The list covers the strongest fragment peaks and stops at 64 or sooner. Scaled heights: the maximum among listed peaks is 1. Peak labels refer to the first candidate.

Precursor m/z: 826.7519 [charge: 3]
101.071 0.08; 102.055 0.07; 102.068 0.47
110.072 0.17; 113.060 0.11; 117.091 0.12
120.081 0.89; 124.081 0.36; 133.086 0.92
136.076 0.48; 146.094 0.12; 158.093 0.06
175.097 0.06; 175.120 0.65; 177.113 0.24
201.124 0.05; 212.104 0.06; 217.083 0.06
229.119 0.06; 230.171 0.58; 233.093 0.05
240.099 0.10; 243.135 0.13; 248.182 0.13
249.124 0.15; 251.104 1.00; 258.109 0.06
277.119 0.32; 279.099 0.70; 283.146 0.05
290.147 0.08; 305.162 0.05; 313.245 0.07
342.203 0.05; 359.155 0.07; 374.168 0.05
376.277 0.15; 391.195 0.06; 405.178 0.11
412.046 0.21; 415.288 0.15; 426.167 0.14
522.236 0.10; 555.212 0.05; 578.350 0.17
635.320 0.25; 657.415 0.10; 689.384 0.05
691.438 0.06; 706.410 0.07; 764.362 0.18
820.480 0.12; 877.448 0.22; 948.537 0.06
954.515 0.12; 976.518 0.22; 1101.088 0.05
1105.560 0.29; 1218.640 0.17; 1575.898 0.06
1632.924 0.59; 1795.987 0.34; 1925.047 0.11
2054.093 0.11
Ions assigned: 101.071 immonium Q; 102.055 immonium E; 120.081 immonium F; 136.076 immonium Y; 158.093 y1-NH3; 175.120 y1; 201.124 internal EV-CO; 217.083 internal TD; 229.119 internal EV; 230.171 tag ion; 240.099 internal EQ-H2O; 243.135 internal IE; 249.124 internal FE-CO; 251.104 a2; 258.109 internal EQ; 277.119 internal FE; 279.099 b2; 290.147 y2; 342.203 internal IEV; 374.168 y3-NH3; 391.195 y3; 405.178 internal FEQ; 415.288 internal GK[TMT6plex]; 426.167 b3; 522.236 y4; 555.212 b4; 578.350 internal YGK[TMT6plex]; 635.320 y5; 657.415 internal GK[TMT6plex]IE; 691.438 internal YGK[TMT6plex]I; 706.410 internal QYGK[TMT6plex]; 764.362 y6; 877.448 y7; 976.518 y8; 1105.560 y9; 1218.640 y10; 1575.898 y11; 1632.924 y12; 1795.987 y13
Call: DYFEQYGK[TMT6plex]IEVIEIMTDR - confident, 99%
PTMs: a TMT 6/10/11-plex tag on K8
Precursor error: -0.5 ppm
Matched intensity: 69%
Observed mass: 2477.234 Da

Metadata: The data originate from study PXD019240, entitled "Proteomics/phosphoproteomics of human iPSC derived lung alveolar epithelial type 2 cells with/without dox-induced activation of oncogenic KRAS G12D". organism=Homo sapiens. Conditions of this sample: strain: iPSC line with NKX2-1 GFP and SFTPC tdTomato reporters; material: iPSC-derived alveolar epithelial type 2 cells; genotype: doxycycline-inducible KRAS G12D in AAVS1; extract: whole proteome; tmt mix: doxycycline vs vehicle. Cleaved with trypsin. MS/MS acquired on Q Exactive HF-X. Fragment peaks have been charge-reduced to 1+ wherever their charge could be determined.